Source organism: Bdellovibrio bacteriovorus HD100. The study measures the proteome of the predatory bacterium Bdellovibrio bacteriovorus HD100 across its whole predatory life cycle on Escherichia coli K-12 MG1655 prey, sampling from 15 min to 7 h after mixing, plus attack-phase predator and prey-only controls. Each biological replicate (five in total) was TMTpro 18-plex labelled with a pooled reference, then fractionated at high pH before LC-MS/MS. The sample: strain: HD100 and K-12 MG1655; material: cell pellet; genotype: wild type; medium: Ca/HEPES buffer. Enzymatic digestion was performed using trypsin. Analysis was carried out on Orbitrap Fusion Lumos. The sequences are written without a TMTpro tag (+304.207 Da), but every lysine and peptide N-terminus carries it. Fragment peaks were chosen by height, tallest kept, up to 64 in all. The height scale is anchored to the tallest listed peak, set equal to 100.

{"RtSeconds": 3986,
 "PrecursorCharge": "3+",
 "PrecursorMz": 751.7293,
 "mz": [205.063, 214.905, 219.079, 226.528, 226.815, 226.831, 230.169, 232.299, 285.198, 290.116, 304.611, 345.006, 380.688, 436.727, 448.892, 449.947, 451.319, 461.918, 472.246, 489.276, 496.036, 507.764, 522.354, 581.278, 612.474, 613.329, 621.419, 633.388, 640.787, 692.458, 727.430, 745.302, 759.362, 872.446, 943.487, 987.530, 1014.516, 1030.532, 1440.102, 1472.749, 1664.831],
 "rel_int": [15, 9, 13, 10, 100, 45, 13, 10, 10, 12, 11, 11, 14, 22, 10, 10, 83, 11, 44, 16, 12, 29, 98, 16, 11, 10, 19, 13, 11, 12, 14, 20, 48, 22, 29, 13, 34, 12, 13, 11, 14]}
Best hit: YGSM[+15.9949]IAAM[+15.9949]GVEDAVAK 0.60; alternatively YGSM[+15.9949]LAAM[+15.9949]GVEDAVAK 0.35
The I/L forms fit the peaks equally well.
Interpreted peaks for the first candidate: 522.354 is y2, 451.319 is y1, 759.362 is b4, 1014.516 is b7, 943.487 is b6, 872.446 is b5, 621.419 is y3, 290.116 is internal AAM[+15.9949], 692.458 is y4